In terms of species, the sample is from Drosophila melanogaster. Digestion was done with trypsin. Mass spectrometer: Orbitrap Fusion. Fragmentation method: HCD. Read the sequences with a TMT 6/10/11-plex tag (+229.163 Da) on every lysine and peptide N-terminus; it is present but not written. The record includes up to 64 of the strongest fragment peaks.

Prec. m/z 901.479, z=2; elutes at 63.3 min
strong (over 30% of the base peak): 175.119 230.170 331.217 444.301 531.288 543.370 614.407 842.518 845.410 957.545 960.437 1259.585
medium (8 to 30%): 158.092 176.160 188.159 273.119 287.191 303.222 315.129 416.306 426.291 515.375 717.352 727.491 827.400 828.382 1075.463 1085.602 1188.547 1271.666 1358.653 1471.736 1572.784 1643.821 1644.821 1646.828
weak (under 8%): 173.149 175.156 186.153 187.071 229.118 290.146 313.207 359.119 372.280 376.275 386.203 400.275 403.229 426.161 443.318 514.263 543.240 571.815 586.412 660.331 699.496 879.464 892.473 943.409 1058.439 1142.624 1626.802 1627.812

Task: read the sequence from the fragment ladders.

The precursor appears at m/z 901.479 with charge 2+; its neutral mass is 1800.943 Da.

Here is the y series, read from the C-terminus and starting from water plus a proton (19.018):
y1 175.119: +156.101 = R
y2 290.146: +115.027 = D
y3 403.229: +113.083 = L/I
y4 531.288: +128.059 = Q
y5 660.331: +129.043 = E
y6 717.352: +57.021 = G
y7 845.410: +128.058 = Q
y8 960.437: +115.027 = D
y9 1075.463: +115.026 = D
y10 1188.547: +113.084 = L/I
y11 1259.585: +71.038 = A
y12 1358.653: +99.068 = V
y13 1471.736: +113.083 = L/I
The whole peptide (MH+) lies 330.21 above the last y ion, matching T with the terminal +229.16

b-ion series, N-terminus onward, starting at 1.007 (a proton):
b1 331.217: +330.210 = T with the terminal +229.16
b2 444.301: +113.084 = L/I
b3 543.370: +99.069 = V
b4 614.407: +71.037 = A
b5 727.491: +113.084 = L/I
b6 842.518: +115.027 = D
b7 957.545: +115.027 = D
b8 1085.602: +128.057 = Q
b9 1142.624: +57.022 = G
b10 1271.666: +129.042 = E

The matched peptide is TLVALDDQGEQLDR, calculated mass 1800.942 Da. The steps do not tell L from I, so the letters chosen there are not shown by the ladders.

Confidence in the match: secure, 99%
Ions assigned: y_1-NH3 at 158.092, y_1 at 175.119, internal GE at 187.071, internal LD at 229.118, tag ion at 230.170, y_2-NH3 at 273.119, y_2 at 290.146, a_1 at 303.222, internal QGE at 315.129, b_1 at 331.217, internal DDQ at 359.119, y_3-NH3 at 386.203, y_3 at 403.229, a_2 at 416.306, b_2-H2O at 426.291, b_2 at 444.301, y_4-NH3 at 514.263, a_3 at 515.375, y_4 at 531.288, b_3 at 543.370, a_4 at 586.412, b_4 at 614.407, y_5 at 660.331, a_5 at 699.496, y_6 at 717.352, b_5 at 727.491, y_7-H2O at 827.400, y_7-NH3 at 828.382, b_6 at 842.518, y_7 at 845.410, p-H2O++ at 892.473, y_8-NH3 at 943.409, b_7 at 957.545, y_8 at 960.437, y_9-NH3 at 1058.439, y_9 at 1075.463, b_8 at 1085.602, b_9 at 1142.624, y_10 at 1188.547, y_11 at 1259.585, b_10 at 1271.666, y_12 at 1358.653, y_13 at 1471.736